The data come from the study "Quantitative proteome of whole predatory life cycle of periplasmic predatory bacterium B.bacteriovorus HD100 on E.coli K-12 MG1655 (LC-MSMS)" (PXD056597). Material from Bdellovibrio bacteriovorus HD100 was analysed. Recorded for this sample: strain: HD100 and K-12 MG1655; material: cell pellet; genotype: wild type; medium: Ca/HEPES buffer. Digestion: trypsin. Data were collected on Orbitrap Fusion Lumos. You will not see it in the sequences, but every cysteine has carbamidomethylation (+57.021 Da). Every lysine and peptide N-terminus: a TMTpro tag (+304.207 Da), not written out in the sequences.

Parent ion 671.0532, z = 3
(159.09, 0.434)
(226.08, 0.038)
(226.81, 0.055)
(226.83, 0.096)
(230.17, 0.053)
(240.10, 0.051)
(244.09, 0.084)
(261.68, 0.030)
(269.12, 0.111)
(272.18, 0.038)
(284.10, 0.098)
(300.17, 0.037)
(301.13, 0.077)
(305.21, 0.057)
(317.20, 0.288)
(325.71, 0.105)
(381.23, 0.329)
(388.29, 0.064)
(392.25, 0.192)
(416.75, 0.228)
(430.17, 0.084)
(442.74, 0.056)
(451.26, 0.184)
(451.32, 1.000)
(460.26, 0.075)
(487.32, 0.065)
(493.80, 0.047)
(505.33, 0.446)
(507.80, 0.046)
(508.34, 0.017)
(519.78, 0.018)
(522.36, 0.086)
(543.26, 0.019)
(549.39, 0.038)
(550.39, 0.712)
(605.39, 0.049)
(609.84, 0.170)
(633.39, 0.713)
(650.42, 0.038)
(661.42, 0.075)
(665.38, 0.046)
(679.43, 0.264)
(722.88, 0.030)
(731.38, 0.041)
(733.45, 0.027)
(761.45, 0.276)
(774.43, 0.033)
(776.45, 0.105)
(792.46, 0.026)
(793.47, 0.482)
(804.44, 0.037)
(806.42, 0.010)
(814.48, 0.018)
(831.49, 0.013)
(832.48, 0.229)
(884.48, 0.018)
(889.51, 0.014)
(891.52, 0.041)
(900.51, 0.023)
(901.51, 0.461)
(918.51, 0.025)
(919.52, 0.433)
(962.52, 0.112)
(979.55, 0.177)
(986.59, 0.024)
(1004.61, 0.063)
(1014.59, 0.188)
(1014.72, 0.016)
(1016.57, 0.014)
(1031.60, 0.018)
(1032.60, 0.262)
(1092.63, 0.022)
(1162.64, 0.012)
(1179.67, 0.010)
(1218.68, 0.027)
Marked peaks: y1 at 451.32; y2 at 550.39; y3 at 679.43; y4 at 793.47; y5 at 979.55; y6 at 1092.63; y7 at 1179.67; y9 3+ at 460.26; b1 at 392.25; b2 at 505.33; b3 at 633.39; b4 at 761.45; b5 at 832.48; b6 at 919.52; b7 at 1032.60; b8 at 1218.68; y3-H2O at 661.42; y4-NH3 at 776.45; y5-NH3 at 962.52; y7-NH3 at 1162.64; b2-H2O at 487.32; b5-H2O at 814.48; b6-H2O at 901.51; b7-H2O at 1014.59; a3 at 605.39; a4 at 733.45; a6 at 891.52; a7 at 1004.61; prec-NH3 3+ at 665.38; int NE-H2O at 226.08; int NE at 244.09; int LW-CO at 272.18; int LW at 300.17; int WN at 301.13; int WNE at 430.17; int LWNE at 543.26; immonium W at 159.09; tag ion at 305.21
Candidate: SLQQASLWNEVK
Reliability: 0.99
Calculated mass: 2010.1395 Da | Precursor error: -0.9 ppm | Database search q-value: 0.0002 | Protein's organism: Bdellovibrio bacteriovorus | Neutral mass: 2010.138 Da | Stretches of unproven order: none